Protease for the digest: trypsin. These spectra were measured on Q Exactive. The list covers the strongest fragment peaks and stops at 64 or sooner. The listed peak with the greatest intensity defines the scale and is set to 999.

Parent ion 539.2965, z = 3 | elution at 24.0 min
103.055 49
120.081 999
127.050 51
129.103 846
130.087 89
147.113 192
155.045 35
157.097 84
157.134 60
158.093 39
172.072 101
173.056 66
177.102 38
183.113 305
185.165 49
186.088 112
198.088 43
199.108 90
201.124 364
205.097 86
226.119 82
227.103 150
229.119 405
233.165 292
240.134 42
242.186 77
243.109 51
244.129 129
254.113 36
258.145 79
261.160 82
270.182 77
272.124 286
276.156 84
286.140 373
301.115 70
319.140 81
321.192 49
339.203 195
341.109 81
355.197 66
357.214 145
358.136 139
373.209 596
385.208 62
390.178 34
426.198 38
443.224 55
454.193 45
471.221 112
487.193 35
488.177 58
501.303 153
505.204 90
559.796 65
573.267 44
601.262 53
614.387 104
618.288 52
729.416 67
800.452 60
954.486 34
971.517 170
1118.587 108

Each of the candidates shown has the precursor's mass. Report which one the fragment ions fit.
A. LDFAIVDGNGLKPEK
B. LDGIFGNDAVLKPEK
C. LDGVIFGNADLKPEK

C: LDGVIFGNADLKPEK. b and y ions matched in the spectrum: 6 for A, 7 for B and 13 for C.

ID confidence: 0.99
Ion assignments:
* 120.081 = Imm-F
* 129.103 = y1-H2O
* 373.209 = y3
* 229.119 = b2
* 286.140 = b3
* 201.124 = a2
* 233.165 = IF-CO internal
* 272.124 = DGV internal
* 147.113 = y1
* 971.517 = y9
* 501.303 = y4
* 227.103 = PE internal
* 357.214 = a4
* 358.136 = GNAD internal
* 186.088 = NA internal
* 1118.587 = y10
* 614.387 = y5
* 172.072 = GN internal
* 199.108 = PE-CO internal
* 130.087 = y1-NH3
* 205.097 = FG internal
* 276.156 = y2
* 157.097 = GV internal
* 261.160 = IF internal
* 319.140 = FGN internal
* 258.145 = a3
* 270.182 = GVI internal
* 242.186 = LK internal
* 301.115 = NAD internal
* 729.416 = y6
* 355.197 = y3-H2O
* 173.056 = DG internal
* 559.796 = y10²⁺
* 385.208 = b4
* 800.452 = y7
* 243.109 = GNA internal
* 158.093 = NA-CO internal
* 177.102 = FG-CO internal
* 390.178 = FGNA internal
* 954.486 = y9-NH3